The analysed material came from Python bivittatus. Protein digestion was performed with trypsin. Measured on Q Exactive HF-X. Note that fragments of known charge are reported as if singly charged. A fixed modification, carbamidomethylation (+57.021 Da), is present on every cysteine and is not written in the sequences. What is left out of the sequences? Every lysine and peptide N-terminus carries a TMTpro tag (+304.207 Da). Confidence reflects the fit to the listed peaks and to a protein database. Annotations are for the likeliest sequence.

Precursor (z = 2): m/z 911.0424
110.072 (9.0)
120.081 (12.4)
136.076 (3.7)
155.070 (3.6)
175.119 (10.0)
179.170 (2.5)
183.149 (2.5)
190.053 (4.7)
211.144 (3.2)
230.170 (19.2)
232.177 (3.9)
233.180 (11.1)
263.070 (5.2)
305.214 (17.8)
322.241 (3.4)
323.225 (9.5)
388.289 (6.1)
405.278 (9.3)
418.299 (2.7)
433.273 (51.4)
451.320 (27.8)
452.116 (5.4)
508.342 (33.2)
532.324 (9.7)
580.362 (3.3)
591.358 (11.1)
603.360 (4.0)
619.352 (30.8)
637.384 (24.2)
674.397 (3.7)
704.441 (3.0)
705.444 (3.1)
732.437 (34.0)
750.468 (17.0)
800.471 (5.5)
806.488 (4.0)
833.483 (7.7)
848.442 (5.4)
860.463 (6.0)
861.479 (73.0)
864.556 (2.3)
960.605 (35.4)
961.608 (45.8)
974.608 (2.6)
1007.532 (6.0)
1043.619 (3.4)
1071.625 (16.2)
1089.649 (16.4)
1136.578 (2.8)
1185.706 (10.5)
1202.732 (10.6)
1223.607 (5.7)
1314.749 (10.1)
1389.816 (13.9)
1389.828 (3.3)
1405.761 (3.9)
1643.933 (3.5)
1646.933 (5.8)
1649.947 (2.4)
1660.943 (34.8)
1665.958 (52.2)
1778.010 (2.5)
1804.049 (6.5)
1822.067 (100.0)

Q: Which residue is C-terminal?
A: Lysine, K.

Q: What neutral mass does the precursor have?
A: By the relation M = (m/z − 1.00728) × 2, M is 1820.070 Da.

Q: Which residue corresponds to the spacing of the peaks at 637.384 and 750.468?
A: The difference is 113.084, which corresponds to leucine or isoleucine (L/I), residue mass 113.084.

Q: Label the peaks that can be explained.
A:
451.320: y1
508.342: y2
637.384: y3
750.468: y4
960.605: y6
1089.649: y7
1202.732: y8
433.273: b1
619.352: b2
732.437: b3
861.479: b4
1071.625: b6
1185.706: y8-NH3
405.278: a1
591.358: a2
704.441: a3
833.483: a4
1043.619: a6
183.149: internal PL-CO
211.144: internal PL
305.214: intact tag

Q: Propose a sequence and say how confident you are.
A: QWLEPLLEGK 99%

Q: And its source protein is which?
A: Acyl-CoA dehydrogenase family member 11 (ACAD11, A0A9F2KTS9), residues 491 to 500.